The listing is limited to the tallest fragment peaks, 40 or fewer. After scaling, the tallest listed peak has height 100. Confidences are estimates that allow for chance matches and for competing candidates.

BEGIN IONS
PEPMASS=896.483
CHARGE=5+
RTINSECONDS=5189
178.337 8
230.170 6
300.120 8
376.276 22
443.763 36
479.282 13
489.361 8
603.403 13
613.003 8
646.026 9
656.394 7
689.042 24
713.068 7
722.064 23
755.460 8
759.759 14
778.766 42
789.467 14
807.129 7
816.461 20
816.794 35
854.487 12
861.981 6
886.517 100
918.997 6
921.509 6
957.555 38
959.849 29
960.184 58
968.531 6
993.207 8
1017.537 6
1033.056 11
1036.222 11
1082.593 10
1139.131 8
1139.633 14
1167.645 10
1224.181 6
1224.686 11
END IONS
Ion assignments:
376.276	y1
489.361	y2
603.403	y3
789.467	y5
443.763	y6++
957.555	y7
479.282	y7++
656.394	b4
755.460	b5
1017.537	b7
861.981	b11++
918.997	b12++
613.003	b12+++
968.531	b13++
646.026	b13+++
1033.056	b14++
689.042	b14+++
1082.593	b15++
722.064	b15+++
1139.131	b16++
759.759	b16+++
1167.645	b17++
778.766	b17+++
1224.181	b18++
816.461	b18+++
921.509	b21+++
959.849	b22+++
230.170	whole tag
816.794	b18+++ M+1
960.184	b22+++ M+1
1139.633	b16++ M+1
1224.686	b18++ M+1
Likeliest peptide: [TMT6plex]-GQQLVMMPNK[TMT6plex]HNVEVLGILSDDVETDTVAPGENLK[TMT6plex] (confidence 99%)
Mods: a TMT 6/10/11-plex tag on the N-terminus, a TMT 6/10/11-plex tag on K10 and a TMT 6/10/11-plex tag on K35
Protein match: Eukaryotic peptide chain release factor GTP-binding subunit ERF3A (GSPT1, P15170)
Position in protein: 329-363
Protein's organism: Homo sapiens
Observed mass: 4477.379 Da

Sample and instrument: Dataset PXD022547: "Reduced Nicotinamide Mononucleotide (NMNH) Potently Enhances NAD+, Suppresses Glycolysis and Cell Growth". Organism: Homo sapiens. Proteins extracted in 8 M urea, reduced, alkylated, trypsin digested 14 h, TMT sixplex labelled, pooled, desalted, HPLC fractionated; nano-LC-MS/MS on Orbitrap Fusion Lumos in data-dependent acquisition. Recorded for this sample: material: cultured cells. The peptides result from digestion with trypsin. Run on Orbitrap Fusion Lumos, fragmented with HCD.